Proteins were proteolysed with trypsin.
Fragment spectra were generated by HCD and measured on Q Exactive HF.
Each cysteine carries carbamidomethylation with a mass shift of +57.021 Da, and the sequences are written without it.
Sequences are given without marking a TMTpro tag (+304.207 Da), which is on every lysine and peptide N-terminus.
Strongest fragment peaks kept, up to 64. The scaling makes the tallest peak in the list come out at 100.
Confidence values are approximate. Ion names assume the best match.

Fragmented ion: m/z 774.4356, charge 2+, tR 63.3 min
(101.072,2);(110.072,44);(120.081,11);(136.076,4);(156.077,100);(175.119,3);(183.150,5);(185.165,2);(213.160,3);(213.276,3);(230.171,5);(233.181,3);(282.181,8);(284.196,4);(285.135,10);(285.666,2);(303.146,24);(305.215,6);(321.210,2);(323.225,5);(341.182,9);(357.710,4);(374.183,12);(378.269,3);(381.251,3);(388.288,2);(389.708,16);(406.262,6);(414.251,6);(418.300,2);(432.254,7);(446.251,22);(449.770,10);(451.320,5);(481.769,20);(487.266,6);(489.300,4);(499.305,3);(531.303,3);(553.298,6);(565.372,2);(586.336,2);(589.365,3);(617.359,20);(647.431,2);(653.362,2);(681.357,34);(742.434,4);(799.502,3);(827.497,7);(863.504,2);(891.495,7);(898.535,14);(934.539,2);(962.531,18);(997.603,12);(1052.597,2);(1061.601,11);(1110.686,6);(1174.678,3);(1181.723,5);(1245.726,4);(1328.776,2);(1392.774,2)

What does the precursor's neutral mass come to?
From (m/z − 1.00728) × 2 we get 1546.857 Da.

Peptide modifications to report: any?
Yes, record oxidation on M2.

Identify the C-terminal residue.
Histidine, H.

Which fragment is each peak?
101.07 [Imm-Q] | 110.07 [Imm-H] | 120.08 [Imm-F] | 156.08 [y1] | 185.17 [int(VL-CO)] | 213.16 [int(VL)] | 282.18 [int(PLA)] | 284.20 [int(LAV)] | 285.14 [y2-H2O] | 303.15 [y2] | 305.22 [tag ion] | 374.18 [y3] | 378.27 [a1] | 381.25 [int(PLAV)] | 406.26 [b1] | 487.27 [y4] | 489.30 [b2-CH4SO] | 553.30 [b2] | 565.37 [int(PLAVLA)] | 586.34 [y5] | 617.36 [b3-CH4SO] | 653.36 [a3] | 681.36 [b3] | 742.43 [p-CH4SO++] | 827.50 [b5-CH4SO] | 863.50 [a5] | 891.50 [b5] | 898.54 [b6-CH4SO] | 934.54 [a6] | 962.53 [b6] | 997.60 [b7-CH4SO] | 1061.60 [b7] | 1110.69 [b8-CH4SO] | 1174.68 [b8] | 1181.72 [b9-CH4SO] | 1245.73 [b9]

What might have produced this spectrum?
1) TM[+15.9949]QPLAVLAFH	0.99

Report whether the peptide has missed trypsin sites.
Missed cleavages: none.